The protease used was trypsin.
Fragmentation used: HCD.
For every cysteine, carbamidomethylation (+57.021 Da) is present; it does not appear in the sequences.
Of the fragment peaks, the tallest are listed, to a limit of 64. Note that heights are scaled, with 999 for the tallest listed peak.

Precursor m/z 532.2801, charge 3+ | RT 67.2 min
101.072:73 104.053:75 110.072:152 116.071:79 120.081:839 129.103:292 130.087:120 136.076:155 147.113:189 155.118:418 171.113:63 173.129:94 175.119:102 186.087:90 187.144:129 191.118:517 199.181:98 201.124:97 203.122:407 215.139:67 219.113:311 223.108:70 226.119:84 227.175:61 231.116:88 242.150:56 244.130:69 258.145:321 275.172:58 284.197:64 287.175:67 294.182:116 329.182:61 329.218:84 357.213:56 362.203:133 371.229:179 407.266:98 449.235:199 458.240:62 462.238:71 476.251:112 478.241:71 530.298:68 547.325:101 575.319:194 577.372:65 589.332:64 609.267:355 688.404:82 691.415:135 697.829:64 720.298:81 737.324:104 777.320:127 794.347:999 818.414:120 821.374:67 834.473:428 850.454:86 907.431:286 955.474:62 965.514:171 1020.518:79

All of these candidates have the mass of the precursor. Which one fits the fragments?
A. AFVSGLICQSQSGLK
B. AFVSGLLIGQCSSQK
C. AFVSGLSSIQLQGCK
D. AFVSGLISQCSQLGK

Which one? B, AFVSGLLIGQCSSQK.

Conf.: confident, 99%
Assignments: immonium Q at 101.072 | immonium F at 120.081 | y1-H2O+ at 129.103 | y1-NH3+ at 130.087 | y1+ at 147.113 | internal GL at 171.113 | internal GQ at 186.087 | a2+ at 191.118 | internal LL-CO at 199.181 | b2+ at 219.113 | internal VSG-H2O at 226.119 | internal LL at 227.175 | internal VSG at 244.130 | y2-NH3+ at 258.145 | y2+ at 275.172 | internal GLL at 284.197 | internal VSGL at 357.213 | y3+ at 362.203 | internal SGLL at 371.229 | y4+ at 449.235 | b5+ at 462.238 | a6+ at 547.325 | b6+ at 575.319 | y5+ at 609.267 | b7+ at 688.404 | y6-NH3+ at 720.298 | y6+ at 737.324 | y7-NH3+ at 777.320 | y7+ at 794.347 | y8+ at 907.431 | y9+ at 1020.518